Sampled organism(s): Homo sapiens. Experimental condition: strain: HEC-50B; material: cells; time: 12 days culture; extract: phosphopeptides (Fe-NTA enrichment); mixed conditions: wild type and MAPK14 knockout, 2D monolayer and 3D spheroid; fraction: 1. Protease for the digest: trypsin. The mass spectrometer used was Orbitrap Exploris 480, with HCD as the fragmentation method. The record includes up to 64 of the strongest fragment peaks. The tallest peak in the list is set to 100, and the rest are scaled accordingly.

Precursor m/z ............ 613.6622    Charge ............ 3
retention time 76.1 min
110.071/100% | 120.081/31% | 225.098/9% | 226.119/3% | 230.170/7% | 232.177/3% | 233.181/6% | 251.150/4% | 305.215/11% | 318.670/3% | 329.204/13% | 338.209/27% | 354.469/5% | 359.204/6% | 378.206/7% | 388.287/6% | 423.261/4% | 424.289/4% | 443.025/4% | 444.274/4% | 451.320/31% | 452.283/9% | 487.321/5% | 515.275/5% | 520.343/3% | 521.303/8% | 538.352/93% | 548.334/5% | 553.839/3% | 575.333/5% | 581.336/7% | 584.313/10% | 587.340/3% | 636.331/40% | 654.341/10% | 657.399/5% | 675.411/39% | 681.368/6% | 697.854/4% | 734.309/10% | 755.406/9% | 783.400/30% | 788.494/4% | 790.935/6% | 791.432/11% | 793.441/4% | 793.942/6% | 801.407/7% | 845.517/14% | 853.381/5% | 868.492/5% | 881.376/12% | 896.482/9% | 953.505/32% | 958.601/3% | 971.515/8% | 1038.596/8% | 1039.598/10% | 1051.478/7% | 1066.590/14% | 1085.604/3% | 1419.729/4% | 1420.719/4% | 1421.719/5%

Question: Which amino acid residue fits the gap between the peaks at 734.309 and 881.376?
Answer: Taking the difference yields 147.067, in agreement with phenylalanine (F), residue mass 147.068.

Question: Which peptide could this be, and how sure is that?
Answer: [TMTpro]-FS[Phospho]DFLGLHSK[TMTpro]
Probability correct: 99%

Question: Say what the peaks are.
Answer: 110.071 Imm-H; 538.352 y2; 636.331 b3-H3PO4; 675.411 y3; 953.505 b6-H3PO4; 120.081 Imm-F; 451.320 y1; 783.400 b4-H3PO4; 338.209 y3++; 1066.590 b7-H3PO4; 845.517 y5; 329.204 y3-H2O++; 881.376 b4; 305.215 intact tag; 734.309 b3; 896.482 b5-H3PO4; 225.098 int(HS); 452.283 b1; 521.303 b2-H3PO4; 1051.478 b6; 853.381 a4; 657.399 y3-H2O; 423.261 y5++; 251.150 int(LH); 788.494 y4; 424.289 a1; 520.343 y2-H2O; 958.601 y6

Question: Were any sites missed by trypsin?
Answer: Zero missed sites.